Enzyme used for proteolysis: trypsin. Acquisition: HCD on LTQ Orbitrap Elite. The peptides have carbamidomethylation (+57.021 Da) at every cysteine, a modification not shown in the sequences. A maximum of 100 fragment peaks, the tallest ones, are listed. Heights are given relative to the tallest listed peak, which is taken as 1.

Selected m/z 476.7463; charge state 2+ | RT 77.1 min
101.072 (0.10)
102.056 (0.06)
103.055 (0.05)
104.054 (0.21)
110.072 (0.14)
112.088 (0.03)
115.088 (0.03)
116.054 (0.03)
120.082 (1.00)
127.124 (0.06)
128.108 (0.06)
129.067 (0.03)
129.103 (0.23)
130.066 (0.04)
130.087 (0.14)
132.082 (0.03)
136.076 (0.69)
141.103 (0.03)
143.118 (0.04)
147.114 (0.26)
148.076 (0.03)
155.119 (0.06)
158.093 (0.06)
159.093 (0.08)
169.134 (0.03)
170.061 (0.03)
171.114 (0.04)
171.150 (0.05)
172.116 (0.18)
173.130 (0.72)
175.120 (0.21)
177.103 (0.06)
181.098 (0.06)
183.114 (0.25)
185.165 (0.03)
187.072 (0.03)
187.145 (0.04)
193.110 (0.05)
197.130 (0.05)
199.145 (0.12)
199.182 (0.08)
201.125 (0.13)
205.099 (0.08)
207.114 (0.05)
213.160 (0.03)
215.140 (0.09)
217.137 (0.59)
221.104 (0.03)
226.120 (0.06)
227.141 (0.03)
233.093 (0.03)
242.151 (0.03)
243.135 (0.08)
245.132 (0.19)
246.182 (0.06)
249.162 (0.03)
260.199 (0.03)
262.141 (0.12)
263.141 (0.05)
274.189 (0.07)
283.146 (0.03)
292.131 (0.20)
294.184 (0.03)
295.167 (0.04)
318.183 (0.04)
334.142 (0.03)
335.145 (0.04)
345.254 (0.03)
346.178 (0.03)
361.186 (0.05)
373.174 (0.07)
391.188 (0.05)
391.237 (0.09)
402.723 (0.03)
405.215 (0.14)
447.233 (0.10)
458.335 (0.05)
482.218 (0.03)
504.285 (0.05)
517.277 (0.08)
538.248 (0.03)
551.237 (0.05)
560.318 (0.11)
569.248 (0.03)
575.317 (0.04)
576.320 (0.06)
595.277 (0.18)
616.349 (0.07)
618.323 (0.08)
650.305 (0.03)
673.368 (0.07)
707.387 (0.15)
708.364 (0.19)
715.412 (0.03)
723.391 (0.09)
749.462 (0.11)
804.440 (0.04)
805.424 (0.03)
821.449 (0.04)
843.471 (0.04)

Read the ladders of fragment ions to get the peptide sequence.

The neutral mass calculated from the precursor m/z 476.7463 and charge 2+ is 951.478 Da.

The y series goes from the C-terminus, and its starting value is water plus a proton (19.018):
y1 147.114: +128.096 = K
y2 262.141: +115.027 = D
y3 391.188: +129.047 = E
y4 538.248: +147.060 = F
y5 595.277: +57.029 = G
y6 708.364: +113.087 = L/I
y7 821.449: +113.085 = L/I
MH+ exceeds the last y ion by 131.04, corresponding to M

The matching peptide is MLIGFEDK; 951.474 Da is its calculated mass. Telling L from I takes more than these masses.

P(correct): 99%
Marked peaks:
* 147.114 = y1+ +K
* 262.141 = y2+ +D
* 391.188 = y3+ +E
* 538.248 = y4+ +F
* 595.277 = y5+ +G
* 708.364 = y6+ +I
* 821.449 = y7+ +L
* 245.132 = b2+ +ML
* 129.103 = y1-H2O+
* 130.087 = y1-NH3+
* 373.174 = y3-H2O+
* 217.137 = a2+
* 318.183 = int. IGF
* 334.142 = int. GFE
* 102.056 = imm(E)
* 104.054 = imm(M)
* 120.082 = imm(F)